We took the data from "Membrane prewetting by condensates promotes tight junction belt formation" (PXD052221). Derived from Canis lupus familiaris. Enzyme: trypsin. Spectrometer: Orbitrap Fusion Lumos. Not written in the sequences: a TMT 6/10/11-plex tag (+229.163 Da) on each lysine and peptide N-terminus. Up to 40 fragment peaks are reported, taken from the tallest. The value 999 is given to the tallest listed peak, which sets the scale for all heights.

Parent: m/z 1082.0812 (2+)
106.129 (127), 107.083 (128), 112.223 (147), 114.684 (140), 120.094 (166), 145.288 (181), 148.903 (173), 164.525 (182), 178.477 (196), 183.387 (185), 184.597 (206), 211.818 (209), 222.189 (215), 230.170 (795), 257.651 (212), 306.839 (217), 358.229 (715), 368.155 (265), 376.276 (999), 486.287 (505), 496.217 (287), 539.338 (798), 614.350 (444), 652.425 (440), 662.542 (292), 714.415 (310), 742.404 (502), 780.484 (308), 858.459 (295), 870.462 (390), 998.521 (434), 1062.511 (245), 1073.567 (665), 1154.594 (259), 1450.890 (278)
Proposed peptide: QQQQQQQQEQLYK, near certain
Theoretical neutral mass: 2162.1486 Da
Explained intensity: 59%
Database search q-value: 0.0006
Neutral mass: 2162.148 Da
Residues the ladder does not order: Q7-E9
Peak assignments:
376.276	y1
539.338	y2
230.170	intact tag
358.229	b1
1073.567	prec-NH3(2+)
486.287	b2
742.404	b4
614.350	b3
652.425	y3
998.521	b6
870.462	b5
780.484	y4